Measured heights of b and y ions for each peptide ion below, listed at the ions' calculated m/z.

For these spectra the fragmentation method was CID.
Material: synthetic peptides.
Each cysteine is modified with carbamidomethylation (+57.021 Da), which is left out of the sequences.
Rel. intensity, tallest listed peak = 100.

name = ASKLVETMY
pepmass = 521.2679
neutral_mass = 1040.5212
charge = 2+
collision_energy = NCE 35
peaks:
182.081:28 [y1],287.171:4 [b3],313.122:21 [y2],400.255:10 [b4],414.169:20 [y3],430.731:15 [b8++],
442.233:1 [y7++],485.749:1 [y8++],499.324:100 [b5],543.212:69 [y4],628.366:32 [b6],642.280:9 [y5],
729.414:19 [b7],755.364:5 [y6],860.455:63 [b8],883.459:4 [y7]

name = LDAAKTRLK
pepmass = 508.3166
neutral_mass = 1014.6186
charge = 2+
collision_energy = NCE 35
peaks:
147.113:3 [y1],229.118:9 [b2],259.176:1 [y4++],260.197:1 [y2],300.155:11 [b3],323.224:3 [y5++],
358.742:4 [y6++],371.193:5 [b4],378.722:5 [b7++],394.261:88 [y7++],416.298:5 [y3],435.264:12 [b8++],
451.775:21 [y8++],499.287:100 [b5],517.346:23 [y4],600.335:1 [b6],645.441:19 [y5],716.478:8 [y6],
756.436:4 [b7],787.515:5 [y7],869.520:28 [b8]

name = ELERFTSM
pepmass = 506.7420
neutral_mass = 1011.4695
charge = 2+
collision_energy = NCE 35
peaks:
150.058:24 [y1],237.090:93 [y2],243.134:13 [b2],264.642:13 [b4++],321.157:1 [y5++],338.138:12 [y3],
372.177:5 [b3],385.679:8 [y6++],388.701:7 [b6++],432.217:36 [b7++],442.221:49 [y7++],485.206:100 [y4],
528.278:9 [b4],641.308:19 [y5],675.346:7 [b5],770.350:28 [y6],776.394:35 [b6],863.426:24 [b7],
883.434:3 [y7]